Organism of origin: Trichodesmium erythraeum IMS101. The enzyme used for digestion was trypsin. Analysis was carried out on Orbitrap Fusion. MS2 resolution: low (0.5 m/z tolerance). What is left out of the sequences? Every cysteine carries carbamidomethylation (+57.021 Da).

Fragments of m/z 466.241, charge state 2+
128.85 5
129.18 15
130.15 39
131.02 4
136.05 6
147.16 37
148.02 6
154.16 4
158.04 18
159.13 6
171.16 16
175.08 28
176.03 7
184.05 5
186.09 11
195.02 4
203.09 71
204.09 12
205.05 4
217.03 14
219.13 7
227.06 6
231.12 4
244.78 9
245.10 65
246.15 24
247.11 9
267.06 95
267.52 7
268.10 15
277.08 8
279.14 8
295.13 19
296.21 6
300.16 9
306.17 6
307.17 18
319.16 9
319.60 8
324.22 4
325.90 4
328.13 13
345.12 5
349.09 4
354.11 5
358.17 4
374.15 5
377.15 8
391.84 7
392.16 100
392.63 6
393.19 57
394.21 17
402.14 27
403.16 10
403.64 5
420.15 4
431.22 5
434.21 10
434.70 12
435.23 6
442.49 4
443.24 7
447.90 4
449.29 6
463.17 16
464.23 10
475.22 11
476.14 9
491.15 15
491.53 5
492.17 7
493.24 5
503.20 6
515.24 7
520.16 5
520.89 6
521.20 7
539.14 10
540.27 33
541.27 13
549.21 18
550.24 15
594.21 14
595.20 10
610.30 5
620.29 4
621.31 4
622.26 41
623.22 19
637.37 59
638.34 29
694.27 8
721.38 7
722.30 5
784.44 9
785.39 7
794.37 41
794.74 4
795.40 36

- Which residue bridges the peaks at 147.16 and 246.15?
  The spacing of 98.99 matches valine (V), whose residue mass is 99.07.

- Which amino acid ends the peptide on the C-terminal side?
  K (lysine).

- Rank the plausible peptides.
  {"M[Oxidation]FPFFVK": "very high, 99%"}

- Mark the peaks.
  [(392.16, "b3+"), (267.06, "a2+"), (637.37, "y5+"), (147.16, "y1+"), (540.27, "y4+"), (638.34, "y5+ isotope"), (246.15, "y2+"), (295.13, "b2+"), (129.18, "y1-H2O+"), (541.27, "y4+ isotope"), (539.14, "b4+"), (319.16, "y5++"), (784.44, "y6+"), (277.08, "b2-H2O+"), (785.39, "b6+"), (521.20, "b4-H2O+"), (374.15, "b3-H2O+"), (620.29, "y5-NH3+")]